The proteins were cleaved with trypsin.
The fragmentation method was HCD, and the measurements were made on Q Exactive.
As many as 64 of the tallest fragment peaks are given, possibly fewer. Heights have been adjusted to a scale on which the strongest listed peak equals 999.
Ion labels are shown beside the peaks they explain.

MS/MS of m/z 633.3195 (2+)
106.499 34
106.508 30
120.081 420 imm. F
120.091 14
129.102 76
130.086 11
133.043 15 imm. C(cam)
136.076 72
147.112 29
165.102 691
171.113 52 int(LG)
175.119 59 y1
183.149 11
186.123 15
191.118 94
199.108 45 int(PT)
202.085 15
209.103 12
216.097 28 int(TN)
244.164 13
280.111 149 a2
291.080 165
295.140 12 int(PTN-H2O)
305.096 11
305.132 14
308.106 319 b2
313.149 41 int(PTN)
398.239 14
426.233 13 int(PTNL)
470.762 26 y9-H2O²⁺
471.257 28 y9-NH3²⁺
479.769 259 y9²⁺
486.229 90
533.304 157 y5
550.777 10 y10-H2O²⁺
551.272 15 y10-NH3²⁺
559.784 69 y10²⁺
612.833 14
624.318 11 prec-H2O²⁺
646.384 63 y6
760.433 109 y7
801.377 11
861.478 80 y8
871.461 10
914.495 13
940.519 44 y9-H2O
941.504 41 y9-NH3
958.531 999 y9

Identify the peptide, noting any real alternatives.
FC(cam)PTNLGTTVR
Estimated confidence: confident

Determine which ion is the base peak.
m/z 958.531 is labelled y9, which refers to the last 9 residues (PTNLGTTVR), charge 1+.